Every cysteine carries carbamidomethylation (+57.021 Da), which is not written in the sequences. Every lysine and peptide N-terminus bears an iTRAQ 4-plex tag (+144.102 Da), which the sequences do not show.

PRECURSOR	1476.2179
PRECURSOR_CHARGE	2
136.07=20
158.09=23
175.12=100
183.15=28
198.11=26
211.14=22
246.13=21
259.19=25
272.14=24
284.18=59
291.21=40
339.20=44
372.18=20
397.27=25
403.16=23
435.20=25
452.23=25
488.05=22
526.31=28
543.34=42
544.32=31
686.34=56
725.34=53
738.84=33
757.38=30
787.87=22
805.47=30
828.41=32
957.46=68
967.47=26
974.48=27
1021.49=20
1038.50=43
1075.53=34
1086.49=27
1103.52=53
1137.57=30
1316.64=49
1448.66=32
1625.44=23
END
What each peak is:
136.07  imm(Y)
158.09  y1-NH3
175.12  y1
183.15  internal-PL-CO
211.14  internal-PL
272.14  y2-NH3
339.20  internal-PLQ
397.27  b2-NH3
403.16  internal-LEC
435.20  y3-NH3
452.23  y3
526.31  b3-NH3
543.34  b3
686.34  b4-NH3
725.34  y5
738.84  b11²⁺
757.38  b5-NH3
828.41  b6-NH3
957.46  b15²⁺
967.47  y7
974.48  b7
1038.50  y8
1075.53  a8
1086.49  b8-NH3
1103.52  b8
1137.57  y9
1316.64  b10
Candidates:
1. RLECAAEEVNCPLQVALECLYNR (99%)
Error: -0.3 ppm | Explained intensity: 73% | Cleavages seen: 11 of 22 | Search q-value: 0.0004 | Protein match: Tektin-5 (Tekt5, G5E8A8) | Measured neutral mass: 2950.421 Da | Order taken from the database: R1-E3, C4-E7, V9-N10, P12-Q14, L17-E18, C19-L20, Y21-N22

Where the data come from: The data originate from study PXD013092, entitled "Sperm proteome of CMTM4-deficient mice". Derived from Mus musculus. Protease for the digest: trypsin. Spectra from Q Exactive.